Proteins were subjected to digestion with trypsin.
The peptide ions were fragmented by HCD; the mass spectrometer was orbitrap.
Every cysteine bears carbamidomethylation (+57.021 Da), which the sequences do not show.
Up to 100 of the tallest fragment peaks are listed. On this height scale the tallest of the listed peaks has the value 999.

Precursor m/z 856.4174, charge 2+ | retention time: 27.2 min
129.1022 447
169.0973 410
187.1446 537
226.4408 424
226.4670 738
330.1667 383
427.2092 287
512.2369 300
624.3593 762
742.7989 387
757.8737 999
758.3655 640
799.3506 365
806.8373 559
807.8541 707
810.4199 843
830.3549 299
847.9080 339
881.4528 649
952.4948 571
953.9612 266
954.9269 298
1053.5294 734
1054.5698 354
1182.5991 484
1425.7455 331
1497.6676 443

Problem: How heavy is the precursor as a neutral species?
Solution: 1710.820 Da [(m/z − 1.00728) × 2].

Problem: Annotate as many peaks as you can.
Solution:
mz,ion
624.3593,y5
810.4199,y7 +AD
881.4528,y8 +A
952.4948,y9 +A
1053.5294,y10 +T
1182.5991,y11 +E
1497.6676,y14 +DAE
330.1667,b3 +TLD
512.2369,b5-H2O
187.1446,a2
847.9080,precursor-NH3^2+

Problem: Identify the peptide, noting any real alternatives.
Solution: {"TLDAEETAAADHALQR": "99%"}

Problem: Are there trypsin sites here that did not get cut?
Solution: Zero.

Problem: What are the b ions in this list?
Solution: b3.

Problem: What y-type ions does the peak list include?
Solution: y5, y7, y8, y9, y10, y11 and y14.